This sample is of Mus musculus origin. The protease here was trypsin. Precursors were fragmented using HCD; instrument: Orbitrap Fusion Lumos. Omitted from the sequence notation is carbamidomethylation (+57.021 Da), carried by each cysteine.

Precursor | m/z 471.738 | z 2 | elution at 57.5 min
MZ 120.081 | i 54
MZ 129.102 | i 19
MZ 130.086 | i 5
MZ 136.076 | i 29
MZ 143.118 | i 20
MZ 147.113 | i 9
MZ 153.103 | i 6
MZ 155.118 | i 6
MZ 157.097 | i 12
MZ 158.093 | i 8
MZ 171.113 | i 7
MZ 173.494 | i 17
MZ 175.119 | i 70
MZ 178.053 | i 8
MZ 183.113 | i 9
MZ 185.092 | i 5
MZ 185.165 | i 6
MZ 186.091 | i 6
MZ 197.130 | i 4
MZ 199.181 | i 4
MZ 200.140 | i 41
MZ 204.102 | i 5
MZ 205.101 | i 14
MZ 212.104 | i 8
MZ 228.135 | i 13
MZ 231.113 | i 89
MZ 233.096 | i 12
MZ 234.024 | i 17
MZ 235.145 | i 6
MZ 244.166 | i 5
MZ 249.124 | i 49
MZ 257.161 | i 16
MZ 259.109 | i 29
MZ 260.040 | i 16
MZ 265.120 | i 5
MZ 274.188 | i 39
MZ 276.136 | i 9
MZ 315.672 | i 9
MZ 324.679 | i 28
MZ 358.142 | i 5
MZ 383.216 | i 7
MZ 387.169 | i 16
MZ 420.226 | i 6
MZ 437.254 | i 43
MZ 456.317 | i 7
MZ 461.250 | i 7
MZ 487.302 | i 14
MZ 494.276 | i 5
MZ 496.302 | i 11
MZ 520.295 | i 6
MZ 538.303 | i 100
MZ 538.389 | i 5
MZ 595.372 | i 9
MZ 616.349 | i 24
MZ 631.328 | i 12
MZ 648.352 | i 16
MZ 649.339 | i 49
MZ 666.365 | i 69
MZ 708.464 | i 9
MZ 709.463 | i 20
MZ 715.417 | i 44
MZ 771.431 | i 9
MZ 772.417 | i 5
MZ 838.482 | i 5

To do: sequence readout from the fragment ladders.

With a charge of 2+, the precursor at m/z 471.738 amounts to 941.461 Da as a neutral molecule.

Here is the y series, read from the C-terminus and starting from water plus a proton (19.018):
y1 175.119: +156.101 = R
y2 274.188: +99.069 = V
y3 437.254: +163.066 = Y
y4 538.303: +101.049 = T
y5 666.365: +128.062 = Q
From the last y ion up to MH+: 276.10 = possibly E + F (order not shown)

Result: (276.10 Da)QTYVR, incomplete where a mass is shown.

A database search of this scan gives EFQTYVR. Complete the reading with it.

EF weighs 276.111, for the gap of 276.10.
Total: 941.461 Da calculated, 941.461 Da from the precursor.

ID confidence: 99%
Peak labels: y(4) 538.303, y(1) 175.119, y(5) 666.365, immonium F 120.081, y(5)-NH3 649.339, a(2) 249.124, y(3) 437.254, y(2) 274.188, immonium Y 136.076, b(2)-H2O 259.109, y(5)-H2O(2+) 324.679, b(3)-H2O 387.169, y(5)-H2O 648.352, y(2)-NH3 257.161, FQ internal 276.136, y(1)-NH3 158.093, y(4)-H2O 520.295, y(3)-NH3 420.226, TY internal 265.120